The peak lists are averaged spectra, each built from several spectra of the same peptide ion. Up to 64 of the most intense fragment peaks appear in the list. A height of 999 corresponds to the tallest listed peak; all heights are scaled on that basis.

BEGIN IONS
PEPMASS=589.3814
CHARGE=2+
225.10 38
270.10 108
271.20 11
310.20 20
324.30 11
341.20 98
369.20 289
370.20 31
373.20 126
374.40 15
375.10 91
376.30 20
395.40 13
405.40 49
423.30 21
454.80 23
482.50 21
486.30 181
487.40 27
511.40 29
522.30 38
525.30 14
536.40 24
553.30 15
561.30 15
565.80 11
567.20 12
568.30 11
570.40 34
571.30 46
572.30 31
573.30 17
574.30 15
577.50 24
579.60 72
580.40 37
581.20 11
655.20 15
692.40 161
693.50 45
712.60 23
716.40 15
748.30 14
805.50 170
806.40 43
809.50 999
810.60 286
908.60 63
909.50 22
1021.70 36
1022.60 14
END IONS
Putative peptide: GVLVPILLPEK (99%)
Formula: C57H100N12O14; Calculated mass: 1176.7482 Da; Explained intensity: 80%; Cleavages seen: 6 of 10; Residues whose order the peaks leave open: G1-V2, P9-K11
Explained peaks:
* 270.10 = b3
* 341.20 = a4
* 369.20 = b4
* 370.20 = b4 iso1
* 373.20 = y3
* 374.40 = y3 iso1
* 405.40 = y7^2
* 454.80 = y8^2
* 486.30 = y4
* 487.40 = y4 iso1
* 511.40 = y9^2
* 692.40 = b7
* 693.50 = b7 iso1
* 712.60 = y6
* 805.50 = b8
* 806.40 = b8 iso1
* 809.50 = y7
* 810.60 = y7 iso1
* 908.60 = y8
* 909.50 = y8 iso1
* 1021.70 = y9
* 1022.60 = y9 iso1

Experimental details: Taxon: Rattus norvegicus. Precursors were fragmented using CID. MS2 resolution: low (0.5 m/z tolerance).